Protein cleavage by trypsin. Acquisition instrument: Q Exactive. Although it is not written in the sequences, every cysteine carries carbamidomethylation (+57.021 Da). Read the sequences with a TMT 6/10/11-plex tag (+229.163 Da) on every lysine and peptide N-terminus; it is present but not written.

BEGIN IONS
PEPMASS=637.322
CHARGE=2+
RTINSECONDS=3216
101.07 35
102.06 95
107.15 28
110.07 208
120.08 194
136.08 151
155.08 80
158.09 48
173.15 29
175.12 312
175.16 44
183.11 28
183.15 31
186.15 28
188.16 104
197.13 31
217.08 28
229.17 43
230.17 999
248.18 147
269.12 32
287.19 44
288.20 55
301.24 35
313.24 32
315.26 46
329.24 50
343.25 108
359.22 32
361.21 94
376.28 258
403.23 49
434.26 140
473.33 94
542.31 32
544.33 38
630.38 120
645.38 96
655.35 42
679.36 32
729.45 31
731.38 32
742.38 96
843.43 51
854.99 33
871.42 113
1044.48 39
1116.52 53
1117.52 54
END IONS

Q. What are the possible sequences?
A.
1. MFFSEVER: 95%

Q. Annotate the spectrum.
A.
175.12 → y1
403.23 → y3
361.21 → b1
655.35 → b3
742.38 → b4
871.42 → b5
158.09 → y1-NH3
843.43 → a5
102.06 → immonium E
120.08 → immonium F
230.17 → cleaved tag

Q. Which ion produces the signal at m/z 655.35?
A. The annotation at m/z 655.35 is b3, which stands for the first 3 residues (MFF), charge 1+.

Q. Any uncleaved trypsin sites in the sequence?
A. None present.

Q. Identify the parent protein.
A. Proliferation-associated 2G4, b (pa2g4b, Q6PHD8), residues 264 to 271; number of other genes with the same peptide: 1.

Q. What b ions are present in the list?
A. b1, b3, b4 and b5.